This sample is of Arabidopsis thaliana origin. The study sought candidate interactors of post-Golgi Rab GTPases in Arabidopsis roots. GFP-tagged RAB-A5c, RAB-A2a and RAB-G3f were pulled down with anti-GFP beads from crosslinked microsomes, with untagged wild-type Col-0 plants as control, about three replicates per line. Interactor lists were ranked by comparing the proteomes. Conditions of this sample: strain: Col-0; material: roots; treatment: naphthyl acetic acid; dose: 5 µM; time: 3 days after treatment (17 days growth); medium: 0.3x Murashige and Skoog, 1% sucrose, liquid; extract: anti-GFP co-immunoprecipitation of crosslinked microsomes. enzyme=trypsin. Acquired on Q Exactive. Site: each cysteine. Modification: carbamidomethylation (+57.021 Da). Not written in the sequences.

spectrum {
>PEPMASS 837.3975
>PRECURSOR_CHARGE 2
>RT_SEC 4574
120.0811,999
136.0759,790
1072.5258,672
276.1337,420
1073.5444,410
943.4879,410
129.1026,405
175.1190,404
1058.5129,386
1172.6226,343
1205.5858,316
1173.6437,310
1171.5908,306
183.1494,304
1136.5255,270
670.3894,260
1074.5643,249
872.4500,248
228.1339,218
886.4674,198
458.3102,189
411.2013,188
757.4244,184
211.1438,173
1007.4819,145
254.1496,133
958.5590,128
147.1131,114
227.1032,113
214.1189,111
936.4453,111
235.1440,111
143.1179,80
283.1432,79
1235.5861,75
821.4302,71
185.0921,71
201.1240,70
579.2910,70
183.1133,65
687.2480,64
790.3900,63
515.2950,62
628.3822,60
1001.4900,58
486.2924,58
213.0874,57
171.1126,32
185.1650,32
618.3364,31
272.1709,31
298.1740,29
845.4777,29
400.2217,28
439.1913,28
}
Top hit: AGFYVEADELASM(ox)VR [secure]
Monoisotopic mass: 1672.7767 Da
Error: +2.3 ppm
Neutral mass: 1672.780 Da
Order not fixed by the main ion series: A1-F3, D8-L10, A11-V14
Marked peaks: 120.08 -> immonium F; 136.08 -> immonium Y; 175.12 -> y1+; 276.13 -> b3+; 515.30 -> y5-CH4SO+; 579.29 -> y5+; 757.42 -> y7-CH4SO+; 872.45 -> y8-CH4SO+; 936.45 -> y8+; 943.49 -> y9-CH4SO+; 1007.48 -> y9+; 1072.53 -> y10-CH4SO+; 1136.53 -> y10+; 1171.59 -> y11-CH4SO+; 1235.59 -> y11+